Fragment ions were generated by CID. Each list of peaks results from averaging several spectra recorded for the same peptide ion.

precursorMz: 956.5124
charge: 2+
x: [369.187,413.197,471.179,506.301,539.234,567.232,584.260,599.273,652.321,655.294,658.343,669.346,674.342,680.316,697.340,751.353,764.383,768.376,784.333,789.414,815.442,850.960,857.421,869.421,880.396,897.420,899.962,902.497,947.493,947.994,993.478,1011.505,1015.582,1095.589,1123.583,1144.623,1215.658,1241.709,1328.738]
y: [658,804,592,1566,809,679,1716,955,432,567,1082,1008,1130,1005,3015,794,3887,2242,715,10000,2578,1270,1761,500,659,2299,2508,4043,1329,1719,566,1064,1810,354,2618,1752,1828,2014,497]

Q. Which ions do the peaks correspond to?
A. y4 = 506.30 | y7 = 789.41 | y8 = 902.50 | y9 = 1015.58 | y10 = 1144.62 | y11 = 1215.66 | y12 = 1328.74 | y17++ = 899.96 | b4 = 413.20 | b6 = 584.26 | b7 = 697.34 | b8 = 768.38 | b9 = 897.42 | b11 = 1123.58 | b6-NH3 = 567.23 | b7-NH3 = 680.32 | b8-NH3 = 751.35 | b9-NH3 = 880.40 | b10-NH3 = 993.48 | a7 = 669.35 | a9 = 869.42 | a11 = 1095.59 | precursor-H2O++ = 947.49 | precursor-NH3++ = 947.99 | int(PSDGN) = 471.18

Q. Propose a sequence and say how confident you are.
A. LPSDGNLAELLPADFLAR (prob. 0.99)

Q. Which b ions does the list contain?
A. b4, b6, b7, b8, b9 and b11.